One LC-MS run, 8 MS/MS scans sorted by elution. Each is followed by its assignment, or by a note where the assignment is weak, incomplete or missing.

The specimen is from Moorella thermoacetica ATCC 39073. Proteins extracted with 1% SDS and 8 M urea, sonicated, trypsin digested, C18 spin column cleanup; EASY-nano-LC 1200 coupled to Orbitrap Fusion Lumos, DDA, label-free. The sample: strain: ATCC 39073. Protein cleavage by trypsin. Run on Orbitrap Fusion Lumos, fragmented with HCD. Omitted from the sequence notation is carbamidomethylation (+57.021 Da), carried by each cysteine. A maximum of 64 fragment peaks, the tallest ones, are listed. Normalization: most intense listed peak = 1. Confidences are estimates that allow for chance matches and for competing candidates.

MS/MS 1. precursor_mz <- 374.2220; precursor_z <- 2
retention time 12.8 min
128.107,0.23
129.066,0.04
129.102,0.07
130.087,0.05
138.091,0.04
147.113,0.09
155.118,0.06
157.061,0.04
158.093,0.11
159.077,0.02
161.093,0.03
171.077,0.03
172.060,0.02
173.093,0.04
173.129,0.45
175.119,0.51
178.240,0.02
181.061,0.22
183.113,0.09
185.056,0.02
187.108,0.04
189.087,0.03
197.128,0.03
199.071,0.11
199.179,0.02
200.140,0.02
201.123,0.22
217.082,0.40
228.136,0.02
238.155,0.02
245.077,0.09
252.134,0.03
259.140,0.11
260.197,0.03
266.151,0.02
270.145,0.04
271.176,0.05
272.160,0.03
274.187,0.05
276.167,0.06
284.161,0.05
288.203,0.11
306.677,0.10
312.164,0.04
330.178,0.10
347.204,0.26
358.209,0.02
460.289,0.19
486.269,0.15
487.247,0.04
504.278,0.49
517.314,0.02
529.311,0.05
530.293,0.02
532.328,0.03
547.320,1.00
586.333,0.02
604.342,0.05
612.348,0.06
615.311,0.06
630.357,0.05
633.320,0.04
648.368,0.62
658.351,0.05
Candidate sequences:
1) VTSLATR | 98%
Mass error: +1.1 ppm | Bond coverage: 6 of 6 | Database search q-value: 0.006
Annotated peaks: y1-NH3 at 158.093 | internal TS-CO at 161.093 | internal TS-H2O at 171.077 | internal AT at 173.093 | a2 at 173.129 | y1 at 175.119 | b2-H2O at 183.113 | internal TS at 189.087 | b2 at 201.123 | y2-NH3 at 259.140 | b3-H2O at 270.145 | internal SLA at 272.160 | y2 at 276.167 | y3-NH3 at 330.178 | y3 at 347.204 | y4 at 460.289 | y5-H2O at 529.311 | y5-NH3 at 530.293 | y5 at 547.320 | y6-H2O at 630.357 | y6 at 648.368

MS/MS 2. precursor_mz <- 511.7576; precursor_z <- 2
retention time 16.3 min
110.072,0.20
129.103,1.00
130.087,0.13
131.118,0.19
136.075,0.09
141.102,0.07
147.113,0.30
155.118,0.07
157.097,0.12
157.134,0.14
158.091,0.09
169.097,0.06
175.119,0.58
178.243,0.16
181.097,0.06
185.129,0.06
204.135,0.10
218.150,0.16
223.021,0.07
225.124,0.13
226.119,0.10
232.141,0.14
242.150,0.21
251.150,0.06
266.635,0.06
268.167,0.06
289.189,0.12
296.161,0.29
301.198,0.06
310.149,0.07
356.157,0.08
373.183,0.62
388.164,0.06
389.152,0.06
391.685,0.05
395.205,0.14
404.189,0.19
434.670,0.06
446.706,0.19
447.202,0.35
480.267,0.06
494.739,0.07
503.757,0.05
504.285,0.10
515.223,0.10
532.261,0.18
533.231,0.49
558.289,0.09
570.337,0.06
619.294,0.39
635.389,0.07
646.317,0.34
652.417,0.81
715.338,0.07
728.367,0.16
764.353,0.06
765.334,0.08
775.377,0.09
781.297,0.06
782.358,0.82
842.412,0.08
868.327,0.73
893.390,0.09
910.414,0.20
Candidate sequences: unidentified

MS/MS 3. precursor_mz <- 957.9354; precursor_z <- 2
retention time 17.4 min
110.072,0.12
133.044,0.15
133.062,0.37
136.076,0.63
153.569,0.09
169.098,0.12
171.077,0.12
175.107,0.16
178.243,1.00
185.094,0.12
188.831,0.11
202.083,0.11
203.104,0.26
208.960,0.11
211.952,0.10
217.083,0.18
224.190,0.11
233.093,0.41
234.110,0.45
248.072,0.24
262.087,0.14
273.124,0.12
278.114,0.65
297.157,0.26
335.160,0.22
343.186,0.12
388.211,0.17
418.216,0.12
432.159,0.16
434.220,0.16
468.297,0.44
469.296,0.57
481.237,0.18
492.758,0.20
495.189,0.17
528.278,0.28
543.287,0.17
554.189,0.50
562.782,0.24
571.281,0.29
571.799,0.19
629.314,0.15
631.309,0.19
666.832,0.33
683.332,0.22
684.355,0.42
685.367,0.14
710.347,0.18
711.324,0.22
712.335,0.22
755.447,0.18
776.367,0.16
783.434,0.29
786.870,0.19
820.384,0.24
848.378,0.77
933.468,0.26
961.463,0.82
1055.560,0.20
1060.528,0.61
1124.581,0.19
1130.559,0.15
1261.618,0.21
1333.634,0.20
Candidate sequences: unidentified

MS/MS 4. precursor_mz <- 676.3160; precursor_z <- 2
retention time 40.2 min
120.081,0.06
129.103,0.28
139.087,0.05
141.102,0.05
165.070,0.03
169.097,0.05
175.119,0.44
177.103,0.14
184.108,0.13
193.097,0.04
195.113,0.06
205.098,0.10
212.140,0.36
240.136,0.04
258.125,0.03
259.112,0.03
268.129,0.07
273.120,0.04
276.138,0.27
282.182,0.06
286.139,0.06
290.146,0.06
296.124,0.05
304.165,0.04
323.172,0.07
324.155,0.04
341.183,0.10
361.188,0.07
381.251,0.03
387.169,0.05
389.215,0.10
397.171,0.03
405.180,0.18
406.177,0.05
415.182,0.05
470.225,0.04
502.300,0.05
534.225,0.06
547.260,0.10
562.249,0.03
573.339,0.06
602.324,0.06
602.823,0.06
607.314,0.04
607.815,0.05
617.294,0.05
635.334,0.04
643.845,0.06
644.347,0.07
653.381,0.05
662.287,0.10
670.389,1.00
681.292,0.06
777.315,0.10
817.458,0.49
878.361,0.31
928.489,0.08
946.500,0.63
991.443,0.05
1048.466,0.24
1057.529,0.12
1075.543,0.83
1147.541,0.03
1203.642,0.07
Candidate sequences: unknown

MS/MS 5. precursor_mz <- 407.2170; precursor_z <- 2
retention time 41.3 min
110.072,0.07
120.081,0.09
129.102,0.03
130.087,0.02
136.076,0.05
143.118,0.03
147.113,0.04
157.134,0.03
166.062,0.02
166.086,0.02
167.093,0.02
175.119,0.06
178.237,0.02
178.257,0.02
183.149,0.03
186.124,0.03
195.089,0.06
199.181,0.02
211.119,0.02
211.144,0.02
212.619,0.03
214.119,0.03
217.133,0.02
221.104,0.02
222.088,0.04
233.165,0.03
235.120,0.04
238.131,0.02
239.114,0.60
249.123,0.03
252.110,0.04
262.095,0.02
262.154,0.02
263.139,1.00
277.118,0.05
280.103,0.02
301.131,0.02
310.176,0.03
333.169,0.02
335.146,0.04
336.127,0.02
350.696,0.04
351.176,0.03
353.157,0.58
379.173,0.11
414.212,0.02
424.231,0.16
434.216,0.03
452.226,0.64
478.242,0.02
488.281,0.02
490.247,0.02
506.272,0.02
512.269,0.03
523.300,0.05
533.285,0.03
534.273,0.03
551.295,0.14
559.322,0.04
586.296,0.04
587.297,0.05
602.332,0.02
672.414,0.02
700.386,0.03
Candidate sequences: unassigned

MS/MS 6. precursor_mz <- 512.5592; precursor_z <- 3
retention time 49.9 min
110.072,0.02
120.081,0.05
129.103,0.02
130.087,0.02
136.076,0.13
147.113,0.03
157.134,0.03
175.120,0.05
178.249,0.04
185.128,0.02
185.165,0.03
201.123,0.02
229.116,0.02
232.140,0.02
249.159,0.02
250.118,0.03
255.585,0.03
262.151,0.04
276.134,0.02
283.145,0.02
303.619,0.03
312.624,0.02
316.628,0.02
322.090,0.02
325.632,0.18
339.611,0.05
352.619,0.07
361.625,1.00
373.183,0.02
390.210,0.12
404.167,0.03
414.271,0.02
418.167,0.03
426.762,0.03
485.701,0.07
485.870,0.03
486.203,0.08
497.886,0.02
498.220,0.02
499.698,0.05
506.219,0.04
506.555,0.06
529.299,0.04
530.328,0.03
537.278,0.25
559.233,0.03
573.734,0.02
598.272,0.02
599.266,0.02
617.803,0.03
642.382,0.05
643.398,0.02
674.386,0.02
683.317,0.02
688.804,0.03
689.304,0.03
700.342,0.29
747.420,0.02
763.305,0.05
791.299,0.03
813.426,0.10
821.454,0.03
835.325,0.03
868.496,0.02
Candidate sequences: unknown

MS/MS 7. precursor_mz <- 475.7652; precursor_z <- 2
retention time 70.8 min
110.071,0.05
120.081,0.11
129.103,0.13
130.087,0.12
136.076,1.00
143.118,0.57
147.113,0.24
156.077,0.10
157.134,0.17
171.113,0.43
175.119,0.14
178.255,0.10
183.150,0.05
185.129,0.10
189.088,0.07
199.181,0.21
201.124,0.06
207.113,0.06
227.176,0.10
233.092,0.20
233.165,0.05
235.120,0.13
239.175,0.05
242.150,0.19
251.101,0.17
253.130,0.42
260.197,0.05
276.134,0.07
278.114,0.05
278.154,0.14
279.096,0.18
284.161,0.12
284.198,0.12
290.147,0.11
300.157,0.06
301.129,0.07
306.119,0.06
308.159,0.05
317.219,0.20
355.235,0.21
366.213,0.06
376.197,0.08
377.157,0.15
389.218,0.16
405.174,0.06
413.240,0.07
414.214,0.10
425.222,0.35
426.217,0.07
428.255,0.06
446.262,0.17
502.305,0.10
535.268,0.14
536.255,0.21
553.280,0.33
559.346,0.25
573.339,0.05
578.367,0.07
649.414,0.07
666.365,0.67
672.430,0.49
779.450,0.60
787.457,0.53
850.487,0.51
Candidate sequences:
1) YDLLEGIK | 90%
Mass error: +4.0 ppm | Bond coverage: 7 of 7
Annotated peaks: y1-H2O at 129.103 | y1-NH3 at 130.087 | immonium Y at 136.076 | y1 at 147.113 | a2 at 251.101 | y2 at 260.197 | b2 at 279.096 | internal LEG at 300.157 | y3 at 317.219 | internal LLEG at 413.240 | y4-H2O at 428.255 | y4 at 446.262 | y5 at 559.346 | y6 at 672.430 | y7 at 787.457
Likely co-fragmented peptide: VAIIQFMK (2+), giving b2 at 171.113 | y2 at 278.154 | b3 at 284.198 | y3 at 425.222 | y4 at 553.280 | y5 at 666.365 | y6 at 779.450 | y7 at 850.487

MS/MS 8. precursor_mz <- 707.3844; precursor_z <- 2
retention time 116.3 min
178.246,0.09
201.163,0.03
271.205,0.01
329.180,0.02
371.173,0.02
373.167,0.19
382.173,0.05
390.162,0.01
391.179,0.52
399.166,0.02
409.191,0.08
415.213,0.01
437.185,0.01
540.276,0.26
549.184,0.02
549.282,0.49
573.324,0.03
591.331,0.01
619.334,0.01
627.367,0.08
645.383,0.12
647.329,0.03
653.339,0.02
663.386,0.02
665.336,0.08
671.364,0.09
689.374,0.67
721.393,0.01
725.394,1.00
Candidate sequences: no confident match